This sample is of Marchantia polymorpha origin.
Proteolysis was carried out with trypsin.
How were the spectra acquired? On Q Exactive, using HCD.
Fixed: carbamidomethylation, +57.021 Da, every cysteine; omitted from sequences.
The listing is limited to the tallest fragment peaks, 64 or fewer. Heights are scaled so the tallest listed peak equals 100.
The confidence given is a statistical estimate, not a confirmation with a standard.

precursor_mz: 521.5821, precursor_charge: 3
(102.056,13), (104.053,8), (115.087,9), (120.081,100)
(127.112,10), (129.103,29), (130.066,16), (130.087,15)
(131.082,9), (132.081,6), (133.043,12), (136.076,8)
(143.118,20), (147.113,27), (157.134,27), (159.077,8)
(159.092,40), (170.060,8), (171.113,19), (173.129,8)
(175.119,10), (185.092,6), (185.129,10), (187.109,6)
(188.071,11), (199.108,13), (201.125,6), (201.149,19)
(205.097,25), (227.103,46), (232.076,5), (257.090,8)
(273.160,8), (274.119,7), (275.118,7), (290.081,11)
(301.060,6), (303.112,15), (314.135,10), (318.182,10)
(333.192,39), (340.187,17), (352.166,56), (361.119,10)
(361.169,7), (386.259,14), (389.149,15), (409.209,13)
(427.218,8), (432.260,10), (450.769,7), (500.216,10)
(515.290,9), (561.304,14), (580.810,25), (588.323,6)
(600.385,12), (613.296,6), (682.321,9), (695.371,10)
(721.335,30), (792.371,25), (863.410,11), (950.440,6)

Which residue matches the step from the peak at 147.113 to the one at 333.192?
Measured gap 186.079 versus residue mass 186.079: a match to tryptophan (W).

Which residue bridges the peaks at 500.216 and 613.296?
Gap of 113.080 observed, consistent with residue mass 113.084 for leucine or isoleucine (L/I).

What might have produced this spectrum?
WSPELSAACEVWK (firm, 99%)

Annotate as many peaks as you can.
147.11 → y1
333.19 → y2
432.26 → y3
561.30 → y4
721.34 → y5
361.17 → y5(2+)
792.37 → y6
863.41 → y7
950.44 → y8
274.12 → b2
500.22 → b4
613.30 → b5
129.10 → y1-H2O
130.09 → y1-NH3
352.17 → y5-H2O(2+)
682.32 → b6-H2O
303.11 → int(AAC)
314.14 → int(SPE)
340.19 → int(PEL)
361.12 → int(ACE)
389.15 → int(CEV)
427.22 → int(SPEL)
102.06 → imm. E
133.04 → imm. C(cam)
159.09 → imm. W

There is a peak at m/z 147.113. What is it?
Assignment for m/z 147.113: y1, i.e. the last residue (K), charge 1+.

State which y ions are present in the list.
y1, y2, y3, y4, y5, y6, y7 and y8.

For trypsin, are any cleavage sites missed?
None were missed.

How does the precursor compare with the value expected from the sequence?
The theoretical value, m/z 521.5818, yields a relative error of +0.6 ppm.